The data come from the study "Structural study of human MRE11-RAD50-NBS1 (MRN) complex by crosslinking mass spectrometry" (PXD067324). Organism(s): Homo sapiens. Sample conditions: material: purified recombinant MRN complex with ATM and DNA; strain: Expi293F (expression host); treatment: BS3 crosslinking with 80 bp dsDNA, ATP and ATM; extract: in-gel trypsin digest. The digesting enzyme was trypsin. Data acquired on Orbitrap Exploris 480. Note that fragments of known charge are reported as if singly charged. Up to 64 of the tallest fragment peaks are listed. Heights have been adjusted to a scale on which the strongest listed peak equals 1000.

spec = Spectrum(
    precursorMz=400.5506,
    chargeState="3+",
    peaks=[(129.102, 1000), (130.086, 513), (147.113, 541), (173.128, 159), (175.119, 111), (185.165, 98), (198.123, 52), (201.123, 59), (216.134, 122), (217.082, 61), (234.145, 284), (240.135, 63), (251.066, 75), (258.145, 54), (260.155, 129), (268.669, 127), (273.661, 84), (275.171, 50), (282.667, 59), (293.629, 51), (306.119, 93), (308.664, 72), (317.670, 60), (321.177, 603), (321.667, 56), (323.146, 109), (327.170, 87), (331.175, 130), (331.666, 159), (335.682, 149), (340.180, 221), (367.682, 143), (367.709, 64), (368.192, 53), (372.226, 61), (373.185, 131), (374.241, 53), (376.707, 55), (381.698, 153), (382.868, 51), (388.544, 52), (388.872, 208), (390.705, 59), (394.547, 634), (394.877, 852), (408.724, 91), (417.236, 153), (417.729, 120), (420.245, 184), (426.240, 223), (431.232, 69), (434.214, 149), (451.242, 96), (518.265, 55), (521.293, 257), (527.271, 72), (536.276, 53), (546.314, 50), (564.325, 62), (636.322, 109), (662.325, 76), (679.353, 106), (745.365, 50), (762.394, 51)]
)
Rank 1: QH(cam)KLDTVSSK (possible, 45%); alternatively (cam)-QHKLDTVSSK (unlikely, 25%)
Localization is not certain.
Matched peaks, taking the likeliest candidate: 147.113 = y1; 234.145 = y2; 321.177 = y3; 420.245 = y4; 521.293 = y5; 636.322 = y6; 323.146 = b2; 451.242 = b3; 564.325 = b4; 282.667 = b4^2; 679.353 = b5; 340.180 = b5^2; 390.705 = b6^2; 527.271 = b9^2; 129.102 = y1-H2O; 130.086 = y1-NH3; 216.134 = y2-H2O; 306.119 = b2-NH3; 434.214 = b3-NH3; 546.314 = b4-H2O; 273.661 = b4-H2O^2; 662.325 = b5-NH3; 331.175 = b5-H2O^2; 331.666 = b5-NH3^2; 762.394 = b6-H2O; 381.698 = b6-H2O^2; 431.232 = b7-H2O^2; 518.265 = b9-H2O^2; 394.547 = parent-H2O^3; 394.877 = parent-NH3^3; 173.128 = internal TV-CO; 201.123 = internal TV; 217.082 = internal DT